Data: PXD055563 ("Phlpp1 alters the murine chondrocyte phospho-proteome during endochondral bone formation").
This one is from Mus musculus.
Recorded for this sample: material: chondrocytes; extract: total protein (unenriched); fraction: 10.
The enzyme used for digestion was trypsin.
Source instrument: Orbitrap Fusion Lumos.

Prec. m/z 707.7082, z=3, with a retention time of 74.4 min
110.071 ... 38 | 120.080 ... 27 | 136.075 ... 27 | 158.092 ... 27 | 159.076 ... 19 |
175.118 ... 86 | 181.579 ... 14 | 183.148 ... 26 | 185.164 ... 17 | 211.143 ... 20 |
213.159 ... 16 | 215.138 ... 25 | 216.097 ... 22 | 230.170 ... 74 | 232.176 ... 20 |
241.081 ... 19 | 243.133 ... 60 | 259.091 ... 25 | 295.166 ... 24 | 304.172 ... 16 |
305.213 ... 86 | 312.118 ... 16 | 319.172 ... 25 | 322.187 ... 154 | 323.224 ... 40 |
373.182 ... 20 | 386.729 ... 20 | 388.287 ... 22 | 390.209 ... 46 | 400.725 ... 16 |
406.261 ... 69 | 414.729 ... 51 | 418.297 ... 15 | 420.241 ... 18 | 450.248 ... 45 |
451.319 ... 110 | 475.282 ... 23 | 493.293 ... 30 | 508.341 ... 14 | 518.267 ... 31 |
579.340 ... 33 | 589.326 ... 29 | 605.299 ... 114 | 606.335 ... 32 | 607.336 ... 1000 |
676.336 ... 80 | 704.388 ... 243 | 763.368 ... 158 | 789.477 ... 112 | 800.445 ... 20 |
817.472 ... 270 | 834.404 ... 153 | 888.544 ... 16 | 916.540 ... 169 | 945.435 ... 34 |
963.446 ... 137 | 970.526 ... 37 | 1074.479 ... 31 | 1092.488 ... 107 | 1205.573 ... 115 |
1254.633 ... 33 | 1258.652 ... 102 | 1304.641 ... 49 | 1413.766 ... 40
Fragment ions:
  175.118 y1
  319.172 y3
  390.209 y4
  518.267 y5
  605.299 y6
  676.336 y7
  763.368 y8
  834.404 y9
  963.446 y10
  1092.488 y11
  1205.573 y12
  1304.641 y13
  406.261 b1
  493.293 b2
  607.336 b3
  704.388 b4
  817.472 b5
  916.540 b6
  158.092 y1-NH3
  373.182 y4-NH3
  945.435 y10-H2O
  1074.479 y11-H2O
  475.282 b2-H2O
  589.326 b3-H2O
  800.445 b5-NH3
  579.340 a3
  789.477 a5
  888.544 a6
  159.076 internal AS
  183.148 internal PL-CO
  185.164 internal LV-CO
  211.143 internal PL
  213.159 internal LV
  215.138 internal LE-CO
  216.097 internal SQ
  241.081 internal EE-H2O
  243.133 internal LE
  259.091 internal EE
  305.213 intact tag
Top hit: (+304.21)-TSNPLVLEEASASQAGSR (0.99)
Mods: a TMTpro tag on the N-terminus
Molecular formula: C82[13C]7H150N24[15N]2O33
Error: -0.3 ppm
Matched intensity: 78%
Cleavages seen: 16 of 17
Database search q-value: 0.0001
Precursor neutral mass: 2120.103 Da